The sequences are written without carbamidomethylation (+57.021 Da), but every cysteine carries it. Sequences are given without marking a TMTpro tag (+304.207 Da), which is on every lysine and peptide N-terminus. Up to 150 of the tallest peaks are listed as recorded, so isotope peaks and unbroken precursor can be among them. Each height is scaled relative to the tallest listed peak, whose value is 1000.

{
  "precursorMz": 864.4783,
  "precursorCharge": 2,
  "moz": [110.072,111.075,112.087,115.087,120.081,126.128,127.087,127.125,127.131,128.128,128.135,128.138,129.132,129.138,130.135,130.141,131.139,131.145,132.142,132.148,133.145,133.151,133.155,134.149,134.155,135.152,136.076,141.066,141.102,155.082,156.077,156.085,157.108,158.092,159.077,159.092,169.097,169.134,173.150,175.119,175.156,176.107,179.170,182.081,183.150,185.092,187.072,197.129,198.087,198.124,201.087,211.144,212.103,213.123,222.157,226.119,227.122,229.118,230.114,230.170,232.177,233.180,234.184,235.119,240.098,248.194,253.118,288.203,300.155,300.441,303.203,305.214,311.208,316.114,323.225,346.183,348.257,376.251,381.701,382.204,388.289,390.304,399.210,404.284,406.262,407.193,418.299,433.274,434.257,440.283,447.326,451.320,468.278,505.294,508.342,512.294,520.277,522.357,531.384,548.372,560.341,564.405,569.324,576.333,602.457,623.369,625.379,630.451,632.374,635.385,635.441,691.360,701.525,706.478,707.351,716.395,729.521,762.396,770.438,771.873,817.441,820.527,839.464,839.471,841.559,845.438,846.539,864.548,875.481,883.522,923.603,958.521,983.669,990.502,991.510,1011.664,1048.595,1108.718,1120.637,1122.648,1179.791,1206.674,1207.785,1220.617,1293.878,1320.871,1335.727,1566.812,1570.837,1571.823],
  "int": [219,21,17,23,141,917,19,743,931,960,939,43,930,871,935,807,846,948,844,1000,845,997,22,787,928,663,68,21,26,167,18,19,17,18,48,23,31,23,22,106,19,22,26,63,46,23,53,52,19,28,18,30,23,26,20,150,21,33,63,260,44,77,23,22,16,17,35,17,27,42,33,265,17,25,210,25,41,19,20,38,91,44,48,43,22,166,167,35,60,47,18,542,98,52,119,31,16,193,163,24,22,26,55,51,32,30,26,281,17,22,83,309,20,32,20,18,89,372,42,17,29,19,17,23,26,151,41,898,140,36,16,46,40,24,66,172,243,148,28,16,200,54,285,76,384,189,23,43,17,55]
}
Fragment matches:
ion	m/z
F immonium	120.081
reporter ion	126.128
reporter ion	127.125
reporter ion	127.131
reporter ion	128.128
reporter ion	128.135
reporter ion	128.138
reporter ion	129.132
reporter ion	129.138
reporter ion	130.135
reporter ion	130.141
reporter ion	131.139
reporter ion	131.145
reporter ion	132.142
reporter ion	132.148
reporter ion	133.145
reporter ion	133.151
reporter ion	133.155
reporter ion	134.149
reporter ion	134.155
reporter ion	135.152
Y immonium	136.076
cleaved tag	305.214
a1	440.283
y1	451.320
b1	468.278
y2	508.342
b2	569.324
y3	623.369
b3	716.395
y4	770.438
a4	817.441
b4	845.438
y5	883.522
b5	958.521
b7	1220.617
Suggested sequence: YTFEIFDGK (firm, 99%)
Mods: only the fixed ones; Error: -0.4 ppm; Share of listed intensity explained: 68%; From protein: Myomesin-2 (MYOM2, P54296); Protein's organism: Homo sapiens; Residues whose order the peaks leave open: none

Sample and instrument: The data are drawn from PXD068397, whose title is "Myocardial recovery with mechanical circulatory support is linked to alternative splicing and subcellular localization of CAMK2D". Taxonomy: Homo sapiens. Proteins were cut into peptides with trypsin. Instrument used: Q Exactive HF-X. Fragments with a clear isotope pattern were recalculated as singly charged ions.